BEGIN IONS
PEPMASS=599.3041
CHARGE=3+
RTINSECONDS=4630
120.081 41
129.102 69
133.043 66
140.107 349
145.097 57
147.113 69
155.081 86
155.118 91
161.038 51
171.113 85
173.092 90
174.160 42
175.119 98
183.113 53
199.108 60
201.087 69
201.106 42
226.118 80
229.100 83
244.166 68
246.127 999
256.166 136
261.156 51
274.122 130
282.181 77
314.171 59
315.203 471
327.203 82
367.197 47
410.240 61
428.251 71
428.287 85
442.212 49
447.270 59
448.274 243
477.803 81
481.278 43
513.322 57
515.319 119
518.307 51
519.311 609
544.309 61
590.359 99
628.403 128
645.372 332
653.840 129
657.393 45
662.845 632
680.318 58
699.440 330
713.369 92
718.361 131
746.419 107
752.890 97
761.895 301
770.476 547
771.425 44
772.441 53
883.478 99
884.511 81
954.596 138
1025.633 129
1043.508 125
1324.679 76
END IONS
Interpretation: C[Carbamidomethyl]LPTPK[Propionyl]C[Carbamidomethyl]HTPPLYR, 90%
Modifications: carbamidomethylation on C1, propionylation on K6 and carbamidomethylation on C7; Calculated monoisotopic mass: 1794.8909 Da; Precursor mass error: -0.3 ppm; Intensity explained: 37%; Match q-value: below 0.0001; From protein: Large ribosomal subunit protein eL20 (RPL18A, Q02543); Residues: 16-29; Neutral mass: 1794.890 Da
Annotated peaks: 246.13 = a2; 662.85 = y10++; 645.37 = y5; 761.90 = y12++; 274.12 = b2; 653.84 = y10-H2O++; 1043.51 = y8; 746.42 = y6; 883.48 = y7; 175.12 = y1; 752.89 = y12-H2O++; 713.37 = y11++; 1324.68 = y10; 133.04 = a1; 680.32 = internal PK[Propionyl]C[Carbamidomethyl]HT; 442.21 = internal PK[Propionyl]C[Carbamidomethyl]

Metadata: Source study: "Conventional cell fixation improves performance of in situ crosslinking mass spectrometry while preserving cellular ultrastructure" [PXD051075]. Organisms in this study: Escherichia coli and Homo sapiens. The sample: strain: A549; material: cells; treatment: 4% formaldehyde fixation; dose: 1 mM labeling reagent; time: 30 min labeling; medium: Ham's F-12K with 10% FBS. Protease: trypsin. Fragmentation: HCD; instrument: Orbitrap Eclipse.